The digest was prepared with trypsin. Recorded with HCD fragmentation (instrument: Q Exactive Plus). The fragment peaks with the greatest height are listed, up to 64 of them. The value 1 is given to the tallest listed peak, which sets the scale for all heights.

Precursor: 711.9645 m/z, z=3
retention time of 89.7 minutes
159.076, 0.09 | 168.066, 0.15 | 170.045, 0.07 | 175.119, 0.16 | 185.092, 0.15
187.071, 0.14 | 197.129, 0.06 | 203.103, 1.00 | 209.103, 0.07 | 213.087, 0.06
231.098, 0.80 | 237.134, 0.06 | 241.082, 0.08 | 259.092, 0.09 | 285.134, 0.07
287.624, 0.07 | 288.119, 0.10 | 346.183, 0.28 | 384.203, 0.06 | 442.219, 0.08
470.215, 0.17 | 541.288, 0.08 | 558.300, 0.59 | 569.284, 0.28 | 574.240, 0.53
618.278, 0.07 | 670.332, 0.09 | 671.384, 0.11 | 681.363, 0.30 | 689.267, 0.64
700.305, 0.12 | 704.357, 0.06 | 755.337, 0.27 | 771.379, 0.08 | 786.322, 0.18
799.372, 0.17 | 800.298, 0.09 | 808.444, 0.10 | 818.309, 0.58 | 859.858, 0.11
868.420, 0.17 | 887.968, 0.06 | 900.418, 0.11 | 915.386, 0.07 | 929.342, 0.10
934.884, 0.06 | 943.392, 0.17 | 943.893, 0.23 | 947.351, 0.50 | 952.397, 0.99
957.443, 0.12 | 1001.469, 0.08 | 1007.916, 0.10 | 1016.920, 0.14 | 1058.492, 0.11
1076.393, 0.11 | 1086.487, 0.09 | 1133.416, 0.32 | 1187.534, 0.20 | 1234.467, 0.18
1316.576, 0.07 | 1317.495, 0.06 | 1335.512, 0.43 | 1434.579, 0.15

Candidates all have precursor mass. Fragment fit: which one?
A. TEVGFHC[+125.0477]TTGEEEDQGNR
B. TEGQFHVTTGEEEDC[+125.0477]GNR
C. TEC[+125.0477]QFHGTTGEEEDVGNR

Option B. Ion types: b and y; matched: 5 for A, 25 for B and 5 for C.

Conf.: 99%
Assignments:
203.103 → a(2)
952.397 → y(16)^2
231.098 → b(2)
689.267 → y(5)
818.309 → y(6)
574.240 → y(4)
947.351 → y(7)
1335.512 → y(11)
1133.416 → y(9)
346.183 → y(3)
943.893 → y(16)-17^2
1187.534 → b(11)
1234.467 → y(10)
786.322 → y(13)^2
943.392 → y(16)-18^2
799.372 → b(7)
470.215 → int GQFH
175.119 → y(1)
1434.579 → y(12)
187.071 → int EG
1016.920 → y(17)^2
700.305 → b(6)
1076.393 → y(8)
900.418 → b(8)
1058.492 → b(10)
859.858 → y(14)^2
929.342 → y(7)-18
288.119 → b(3)
1007.916 → y(17)-18^2
800.298 → y(6)-18
159.076 → int TG
259.092 → int EE
771.379 → a(7)
1001.469 → b(9)
241.082 → int EE-18
1316.576 → b(12)
287.624 → y(4)^2
285.134 → int FH
213.087 → b(2)-18
384.203 → int FHV
1317.495 → y(11)-18
237.134 → int HV